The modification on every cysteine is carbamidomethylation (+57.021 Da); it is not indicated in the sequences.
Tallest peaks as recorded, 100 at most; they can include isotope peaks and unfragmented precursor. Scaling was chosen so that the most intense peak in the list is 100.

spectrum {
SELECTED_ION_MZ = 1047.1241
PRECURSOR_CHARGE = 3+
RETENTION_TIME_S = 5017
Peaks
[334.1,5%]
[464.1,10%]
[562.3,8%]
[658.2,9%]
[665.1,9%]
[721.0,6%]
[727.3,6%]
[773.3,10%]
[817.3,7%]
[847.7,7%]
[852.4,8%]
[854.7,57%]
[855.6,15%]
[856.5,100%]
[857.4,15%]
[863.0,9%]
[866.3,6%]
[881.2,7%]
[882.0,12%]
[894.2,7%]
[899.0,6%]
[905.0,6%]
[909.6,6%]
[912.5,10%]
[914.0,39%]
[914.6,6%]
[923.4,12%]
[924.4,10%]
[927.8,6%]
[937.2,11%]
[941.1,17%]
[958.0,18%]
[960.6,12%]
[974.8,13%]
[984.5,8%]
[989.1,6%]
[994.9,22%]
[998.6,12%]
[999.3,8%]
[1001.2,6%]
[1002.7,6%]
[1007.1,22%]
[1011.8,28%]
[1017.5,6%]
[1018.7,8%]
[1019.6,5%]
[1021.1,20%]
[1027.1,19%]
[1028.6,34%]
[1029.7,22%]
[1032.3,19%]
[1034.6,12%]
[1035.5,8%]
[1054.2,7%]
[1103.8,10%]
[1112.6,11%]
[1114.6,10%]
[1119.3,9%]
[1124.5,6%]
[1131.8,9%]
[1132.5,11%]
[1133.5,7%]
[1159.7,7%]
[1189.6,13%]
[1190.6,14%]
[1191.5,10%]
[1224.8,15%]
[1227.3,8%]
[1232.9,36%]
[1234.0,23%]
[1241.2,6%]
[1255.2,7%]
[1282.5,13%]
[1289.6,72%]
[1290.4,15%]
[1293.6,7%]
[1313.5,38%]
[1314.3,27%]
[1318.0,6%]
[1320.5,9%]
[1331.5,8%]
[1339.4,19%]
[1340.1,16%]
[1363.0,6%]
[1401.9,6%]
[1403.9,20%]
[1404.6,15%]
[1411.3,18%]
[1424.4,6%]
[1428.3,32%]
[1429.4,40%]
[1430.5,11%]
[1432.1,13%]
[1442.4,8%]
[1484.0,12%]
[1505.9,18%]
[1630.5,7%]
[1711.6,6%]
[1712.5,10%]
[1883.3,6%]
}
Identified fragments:
y_5+: 658.2
y_6+: 773.3
y_9+: 1032.3
y_10+: 1119.3
y_11+: 1282.5
y_12+: 1442.4
y_15+: 1711.6
y_15++: 856.5
y_16++: 914.0
y_21++: 1189.6
y_22++: 1232.9
y_23++: 1289.6
y_24++: 1339.4
y_25++: 1403.9
b_2+: 334.1
b_4+: 562.3
b_11+: 1313.5
b_12+: 1428.3
b_18++: 1054.2
b_22++: 1241.2
y_12-H2O+: 1424.4
b_11+ iso1: 1314.3
Shortlist:
- FWEVISDEHGIDPN(deam)GCYSGDSDLQLER 95%
PTMs: deamidation on N14
Molecular formula: C135H195N35O50S
Calculated monoisotopic mass: 3138.3513 Da
Intensity explained: 35%
Bonds covered: 13 of 26
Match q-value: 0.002
Source protein: Tubulin beta chain (PMACD_LOCUS10921, A0A821UX18)
Protein positions: 20-46
Observed mass: 3138.350 Da

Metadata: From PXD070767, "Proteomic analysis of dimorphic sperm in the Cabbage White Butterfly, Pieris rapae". The analysed material came from Pieris rapae rapae. The sample: health: wild-caught adult male. The peptides result from digestion with trypsin. Instrument: Orbitrap Fusion Lumos (fragmentation by CID). Fragment m/z values are accurate only to about 0.5.